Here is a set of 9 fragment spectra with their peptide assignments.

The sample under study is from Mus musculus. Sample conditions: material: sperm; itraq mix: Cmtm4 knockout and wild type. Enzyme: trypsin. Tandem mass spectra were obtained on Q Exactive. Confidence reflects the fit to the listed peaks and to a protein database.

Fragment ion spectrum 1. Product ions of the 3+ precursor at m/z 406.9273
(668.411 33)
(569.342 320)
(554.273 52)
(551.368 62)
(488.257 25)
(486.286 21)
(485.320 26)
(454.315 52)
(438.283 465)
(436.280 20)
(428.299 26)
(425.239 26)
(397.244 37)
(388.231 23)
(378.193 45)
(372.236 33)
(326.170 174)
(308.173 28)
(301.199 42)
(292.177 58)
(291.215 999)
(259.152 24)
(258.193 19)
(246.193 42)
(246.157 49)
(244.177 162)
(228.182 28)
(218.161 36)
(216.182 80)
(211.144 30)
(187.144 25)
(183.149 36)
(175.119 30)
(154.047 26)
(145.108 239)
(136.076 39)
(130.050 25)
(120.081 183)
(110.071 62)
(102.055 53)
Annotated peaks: 291.215: y1, 438.283: y2, 551.368: y3, 244.177: b1, 454.315: b3, 569.342: b4, 668.411: b5, 216.182: a1, 183.149: PL-CO internal, 211.144: PL internal, 326.170: PLD internal, 425.239: PLDV internal, 120.081: imm F, 145.108: tag ion
Possible sequences: {"(itraq4)-VPLDVIFK(itraq4)": 0.99}
Mods: an iTRAQ 4-plex tag on the N-terminus and an iTRAQ 4-plex tag on K8 | Formula: C54[13C]6H99N11[15N]2O13 | Mass error: -2.2 ppm | Protein match: Lysosome-associated membrane glycoprotein 2 (Lamp2, P17047) | Order not shown by the fragments: P2-L3

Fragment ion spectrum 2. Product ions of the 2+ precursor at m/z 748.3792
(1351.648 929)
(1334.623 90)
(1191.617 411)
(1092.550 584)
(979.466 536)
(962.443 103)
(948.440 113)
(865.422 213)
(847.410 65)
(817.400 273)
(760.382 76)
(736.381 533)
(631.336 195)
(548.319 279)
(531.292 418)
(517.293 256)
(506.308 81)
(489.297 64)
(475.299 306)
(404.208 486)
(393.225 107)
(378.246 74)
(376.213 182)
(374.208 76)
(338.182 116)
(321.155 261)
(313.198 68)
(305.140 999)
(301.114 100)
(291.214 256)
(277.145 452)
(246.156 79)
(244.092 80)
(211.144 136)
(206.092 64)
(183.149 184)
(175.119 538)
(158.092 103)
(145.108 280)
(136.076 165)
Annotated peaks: 175.119: y1, 338.182: y2, 548.319: y4, 736.381: y6, 865.422: y7, 979.466: y8, 1092.550: y9, 1191.617: y10, 305.140: b1, 404.208: b2, 517.293: b3, 631.336: b4, 760.382: b5, 817.400: b6, 948.440: b7, 158.092: y1-NH3, 321.155: y2-NH3, 531.292: y4-NH3, 847.410: y7-H2O, 962.443: y8-NH3, 277.145: a1, 376.213: a2, 489.297: a3, 183.149: PI-CO internal, 211.144: PI internal, 244.092: NE internal, 301.114: NEG internal, 374.208: PIY internal, 136.076: imm Y, 145.108: tag ion
Possible sequences: {"(itraq4)-C(cam)VLNEGMPIYR": 0.99}
Mods: an iTRAQ 4-plex tag on the N-terminus and carbamidomethylation on C1 | Formula: C62[13C]3H106N17[15N]O18S2 | Mass error: -0.4 ppm | Protein match: DnaJ homolog subfamily A member 1 (Dnaja1, P63037) | Order not shown by the fragments: P8-I9

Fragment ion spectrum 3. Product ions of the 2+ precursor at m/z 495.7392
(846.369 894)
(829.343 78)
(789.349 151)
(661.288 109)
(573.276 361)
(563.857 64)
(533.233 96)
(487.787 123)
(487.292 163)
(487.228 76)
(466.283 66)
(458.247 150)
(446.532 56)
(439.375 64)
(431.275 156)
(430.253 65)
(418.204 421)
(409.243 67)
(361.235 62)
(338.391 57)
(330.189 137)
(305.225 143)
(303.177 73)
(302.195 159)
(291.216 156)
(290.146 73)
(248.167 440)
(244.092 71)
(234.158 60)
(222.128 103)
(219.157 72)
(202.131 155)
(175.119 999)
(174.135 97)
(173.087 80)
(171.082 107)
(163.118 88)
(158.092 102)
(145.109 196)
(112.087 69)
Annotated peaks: 175.119: y1, 290.146: y2, 418.204: y3, 533.233: y4, 661.288: y5, 789.349: y6, 202.131: b1, 330.189: b2, 458.247: b3, 573.276: b4, 158.092: y1-NH3, 174.135: a1, 302.195: a2, 430.253: a3, 487.228: precursor-NH3²⁺, 244.092: QD internal, 112.087: imm R-NH3, 145.109: tag ion
Possible sequences: {"(itraq4)-GQQDQDR": 0.99}
Mods: an iTRAQ 4-plex tag on the N-terminus | Formula: C35[13C]3H63N14[15N]O16 | Mass error: -1.0 ppm | Order not shown by the fragments: none

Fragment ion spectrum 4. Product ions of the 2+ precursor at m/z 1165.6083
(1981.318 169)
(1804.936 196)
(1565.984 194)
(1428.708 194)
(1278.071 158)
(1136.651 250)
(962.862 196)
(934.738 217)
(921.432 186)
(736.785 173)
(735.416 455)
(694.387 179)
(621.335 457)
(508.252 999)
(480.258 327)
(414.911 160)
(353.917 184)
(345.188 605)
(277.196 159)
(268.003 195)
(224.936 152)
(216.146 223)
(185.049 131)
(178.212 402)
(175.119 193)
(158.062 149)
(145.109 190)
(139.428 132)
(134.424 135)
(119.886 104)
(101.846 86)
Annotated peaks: 175.119: y1, 735.416: y7, 1136.651: y9, 216.146: b1, 345.188: b2, 508.252: b3, 621.335: b4, 1804.936: y15-H2O, 480.258: a3, 145.109: tag ion
Possible sequences: {"(itraq4)-AEYLC(cam)QIGDK(itraq4)EGALTAFR": 0.90}
Mods: an iTRAQ 4-plex tag on the N-terminus, carbamidomethylation on C5 and an iTRAQ 4-plex tag on K10 | Formula: C97[13C]6H164N26[15N]2O31S | Mass error: +1.7 ppm | Protein match: 26S proteasome non-ATPase regulatory subunit 6 (Psmd6, Q99JI4) | Order not shown by the fragments: C5-D9, K10-E11, G12-F17

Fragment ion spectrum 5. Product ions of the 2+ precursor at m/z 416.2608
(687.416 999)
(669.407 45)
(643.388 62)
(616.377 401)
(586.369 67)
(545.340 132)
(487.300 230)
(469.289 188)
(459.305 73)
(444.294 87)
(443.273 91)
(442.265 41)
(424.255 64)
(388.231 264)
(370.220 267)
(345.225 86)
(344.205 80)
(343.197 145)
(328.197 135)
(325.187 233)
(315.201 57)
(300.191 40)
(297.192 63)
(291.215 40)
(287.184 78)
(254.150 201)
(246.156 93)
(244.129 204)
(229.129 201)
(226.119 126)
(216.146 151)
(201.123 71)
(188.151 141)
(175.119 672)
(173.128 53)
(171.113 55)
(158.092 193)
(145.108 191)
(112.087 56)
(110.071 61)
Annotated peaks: 175.119: y1, 246.156: y2, 345.225: y3, 444.294: y4, 545.340: y5, 616.377: y6, 216.146: b1, 287.184: b2, 388.231: b3, 487.300: b4, 586.369: b5, 158.092: y1-NH3, 229.129: y2-NH3, 328.197: y3-NH3, 370.220: b3-H2O, 469.289: b4-H2O, 188.151: a1, 459.305: a4, 171.113: VA internal, 173.128: TV-CO internal, 201.123: TV internal, 300.191: TVV internal, 112.087: imm R-NH3, 145.108: tag ion
Possible sequences: {"(itraq4)-AATVVAR": 0.99}
Mods: an iTRAQ 4-plex tag on the N-terminus | Formula: C33[13C]3H66N11[15N]O10 | Mass error: -3.1 ppm | Order not shown by the fragments: none

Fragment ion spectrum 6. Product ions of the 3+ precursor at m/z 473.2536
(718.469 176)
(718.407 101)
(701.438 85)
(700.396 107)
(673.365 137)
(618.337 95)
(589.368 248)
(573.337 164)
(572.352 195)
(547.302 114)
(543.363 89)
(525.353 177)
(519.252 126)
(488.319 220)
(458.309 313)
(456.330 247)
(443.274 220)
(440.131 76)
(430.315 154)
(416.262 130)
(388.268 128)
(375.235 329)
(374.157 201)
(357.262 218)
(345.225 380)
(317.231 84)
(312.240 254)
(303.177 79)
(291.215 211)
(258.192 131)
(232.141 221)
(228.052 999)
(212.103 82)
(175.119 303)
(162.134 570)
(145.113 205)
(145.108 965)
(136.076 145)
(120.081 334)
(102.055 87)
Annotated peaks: 175.119: y1, 303.177: y2, 416.262: y3, 547.302: y4, 618.337: y5, 258.192: b1, 443.274: b3, 102.055: imm E, 145.108: tag ion
Possible sequences: {"(itraq4)-LANIDEAMLQR": 0.90}
Mods: an iTRAQ 4-plex tag on the N-terminus | Formula: C57[13C]3H104N17[15N]O19S | Mass error: -9.0 ppm | Protein match: Arginine--tRNA ligase, cytoplasmic (Rars1, Q9D0I9) | Order not shown by the fragments: A2-N3, I4-E6

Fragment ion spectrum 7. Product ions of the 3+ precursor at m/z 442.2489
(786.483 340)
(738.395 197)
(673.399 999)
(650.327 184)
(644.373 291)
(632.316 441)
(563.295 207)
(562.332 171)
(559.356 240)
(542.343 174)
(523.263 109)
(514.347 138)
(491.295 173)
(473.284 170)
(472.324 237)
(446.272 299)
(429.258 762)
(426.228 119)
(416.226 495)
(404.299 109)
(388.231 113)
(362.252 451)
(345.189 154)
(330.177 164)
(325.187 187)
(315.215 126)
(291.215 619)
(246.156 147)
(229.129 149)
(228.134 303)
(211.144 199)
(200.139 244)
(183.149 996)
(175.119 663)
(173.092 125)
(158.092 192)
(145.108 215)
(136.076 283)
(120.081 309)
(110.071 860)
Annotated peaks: 291.215: y1, 362.252: y2, 491.295: y3, 562.332: y4, 345.189: b2, 416.226: b3, 563.295: b4, 650.327: b5, 473.284: y3-H2O, 632.316: b5-H2O, 246.156: a1, 388.231: a3, 120.081: imm F, 145.108: tag ion
Possible sequences: {"(itraq4)-EAAFSLAEAK(itraq4)": 0.99}
Mods: an iTRAQ 4-plex tag on the N-terminus and an iTRAQ 4-plex tag on K10 | Formula: C54[13C]6H97N13[15N]2O18 | Mass error: -2.2 ppm | Protein match: V-type proton ATPase subunit D (Atp6v1d, P57746) | Order not shown by the fragments: E1-A2

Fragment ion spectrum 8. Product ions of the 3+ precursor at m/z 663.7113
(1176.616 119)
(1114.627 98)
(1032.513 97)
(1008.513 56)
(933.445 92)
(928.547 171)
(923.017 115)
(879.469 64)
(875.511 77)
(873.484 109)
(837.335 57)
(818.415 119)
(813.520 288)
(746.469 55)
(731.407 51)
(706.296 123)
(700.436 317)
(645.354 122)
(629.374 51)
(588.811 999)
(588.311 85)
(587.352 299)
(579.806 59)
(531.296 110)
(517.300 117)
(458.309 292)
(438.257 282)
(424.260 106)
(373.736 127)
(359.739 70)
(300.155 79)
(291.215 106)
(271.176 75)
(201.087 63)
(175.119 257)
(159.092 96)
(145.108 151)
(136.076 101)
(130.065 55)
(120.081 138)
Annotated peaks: 175.119: y1, 458.309: y4, 587.352: y5, 700.436: y6, 813.520: y7, 928.547: y8, 1114.627: y9, 873.484: y13²⁺, 746.469: b4, 373.736: b4²⁺, 875.511: b5, 438.257: b5²⁺, 531.296: b6²⁺, 1176.616: b7, 588.811: b7²⁺, 645.354: b8²⁺, 271.176: y2-NH3, 579.806: b7-H2O²⁺, 300.155: IEG internal, 159.092: imm W, 145.108: tag ion
Possible sequences: {"(itraq4)-VTK(itraq4)EEWDIIEGLIR": 0.99}
Mods: an iTRAQ 4-plex tag on the N-terminus and an iTRAQ 4-plex tag on K3 | Formula: C85[13C]6H149N21[15N]2O26 | Mass error: -3.3 ppm | Protein match: 2,4-dienoyl-CoA reductase [(3E)-enoyl-CoA-producing], mitochondrial (Decr1, Q9CQ62) | Order not shown by the fragments: T2-E4, G11-I13

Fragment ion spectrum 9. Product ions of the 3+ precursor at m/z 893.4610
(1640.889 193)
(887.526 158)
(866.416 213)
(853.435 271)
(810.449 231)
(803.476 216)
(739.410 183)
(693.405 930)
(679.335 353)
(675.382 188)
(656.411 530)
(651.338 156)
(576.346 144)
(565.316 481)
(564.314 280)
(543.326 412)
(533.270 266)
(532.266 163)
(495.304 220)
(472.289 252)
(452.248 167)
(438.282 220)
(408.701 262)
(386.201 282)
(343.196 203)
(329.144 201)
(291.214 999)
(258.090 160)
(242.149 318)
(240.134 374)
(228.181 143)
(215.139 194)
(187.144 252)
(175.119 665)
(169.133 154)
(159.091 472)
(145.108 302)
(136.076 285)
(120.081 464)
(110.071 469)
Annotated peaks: 175.119: y1, 675.382: y6, 887.526: y8, 532.266: b4, 679.335: b5, 408.701: b6²⁺, 543.326: y5-H2O, 651.338: a5, 110.071: imm H, 120.081: imm F, 136.076: imm Y, 145.108: tag ion
Possible sequences: {"(itraq4)-AVC(cam)GFHLGYLDGEVELVNSVVTR": 0.90}
Mods: an iTRAQ 4-plex tag on the N-terminus and carbamidomethylation on C3 | Formula: C116[13C]3H188N31[15N]O36S | Mass error: -1.6 ppm | Protein match: Synaptic vesicle membrane protein VAT-1 homolog (Vat1, Q62465) | Order not shown by the fragments: A1-G4, L7-E15, L16-V17, N18-T22